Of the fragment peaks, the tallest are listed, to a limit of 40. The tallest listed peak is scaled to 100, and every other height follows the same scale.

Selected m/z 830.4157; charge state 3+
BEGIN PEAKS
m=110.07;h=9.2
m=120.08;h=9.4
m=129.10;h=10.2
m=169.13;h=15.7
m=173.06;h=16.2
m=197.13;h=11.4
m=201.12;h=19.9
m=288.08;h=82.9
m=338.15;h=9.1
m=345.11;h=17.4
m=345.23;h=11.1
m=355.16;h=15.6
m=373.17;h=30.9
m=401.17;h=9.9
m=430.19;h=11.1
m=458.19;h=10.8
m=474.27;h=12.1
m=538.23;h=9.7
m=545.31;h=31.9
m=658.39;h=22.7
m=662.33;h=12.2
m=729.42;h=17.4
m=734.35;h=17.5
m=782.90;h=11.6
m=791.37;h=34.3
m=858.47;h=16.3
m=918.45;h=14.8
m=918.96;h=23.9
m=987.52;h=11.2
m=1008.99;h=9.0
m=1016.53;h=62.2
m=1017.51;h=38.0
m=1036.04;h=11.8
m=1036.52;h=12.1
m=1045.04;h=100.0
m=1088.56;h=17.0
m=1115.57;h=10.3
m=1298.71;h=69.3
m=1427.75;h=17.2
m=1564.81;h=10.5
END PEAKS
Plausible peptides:
- GDDIGPVAEAHEPLTEEALAELGR (confidence 99%)
Mods: none
Theoretical neutral mass: 2488.2082 Da
Precursor mass error: +6.9 ppm
Bonds covered: 16 of 23
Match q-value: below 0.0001
Measured neutral mass: 2488.225 Da
Stretches of unproven order: G1-D2, P6-V7, A8-A10, P13-L14, L22-R24
Explained peaks: immonium H at 110.07 | int. PV-CO at 169.13 | b2 at 173.06 | int. PV at 197.13 | b3 at 288.08 | int. EAH at 338.15 | y3 at 345.23 | a4 at 373.17 | b4 at 401.17 | a5 at 430.19 | b5 at 458.19 | y4 at 474.27 | y5 at 545.31 | y6 at 658.39 | y7 at 729.42 | y14²⁺ at 782.90 | y8 at 858.47 | y17²⁺ at 918.45 | y9 at 987.52 | y19²⁺ at 1016.53 | y20-H2O²⁺ at 1036.04 | y20-NH3²⁺ at 1036.52 | y20²⁺ at 1045.04 | y10 at 1088.56 | y12 at 1298.71 | y13 at 1427.75 | y14 at 1564.81

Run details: The protease here was trypsin. How were the spectra acquired? On Orbitrap Exploris 480, using HCD.